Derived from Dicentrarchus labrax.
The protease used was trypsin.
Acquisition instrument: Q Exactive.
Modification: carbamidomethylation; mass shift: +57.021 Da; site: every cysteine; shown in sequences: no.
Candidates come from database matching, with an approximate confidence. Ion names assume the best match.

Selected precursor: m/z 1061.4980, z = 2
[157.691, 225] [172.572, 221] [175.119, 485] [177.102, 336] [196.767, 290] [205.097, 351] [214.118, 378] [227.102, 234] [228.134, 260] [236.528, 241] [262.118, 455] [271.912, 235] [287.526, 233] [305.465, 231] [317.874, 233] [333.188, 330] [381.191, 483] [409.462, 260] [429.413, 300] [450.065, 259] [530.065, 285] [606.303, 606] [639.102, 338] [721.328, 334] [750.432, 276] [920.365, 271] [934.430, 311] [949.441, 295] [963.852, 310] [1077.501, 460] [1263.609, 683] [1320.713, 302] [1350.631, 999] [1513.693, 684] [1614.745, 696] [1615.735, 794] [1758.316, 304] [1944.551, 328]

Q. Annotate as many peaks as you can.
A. 1350.63 (y13+); 1615.74 (y15+ isotope); 1614.75 (y15+); 1513.69 (y14+); 1263.61 (y12+); 606.30 (y6+); 175.12 (y1+); 1077.50 (y10+); 262.12 (b3+); 205.10 (b2+); 177.10 (a2+); 721.33 (y7+); 333.19 (y3+); 949.44 (y9+); 228.13 (int VQ)

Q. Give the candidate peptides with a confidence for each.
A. GFGFVTYSSVQEVDAAMSAR
How sure: almost certain

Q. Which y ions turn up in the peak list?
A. y1, y3, y6, y7, y9, y10, y12, y13, y14 and y15.

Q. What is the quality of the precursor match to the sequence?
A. The calculated m/z comes out at 1061.4991, for an error of -1.1 ppm.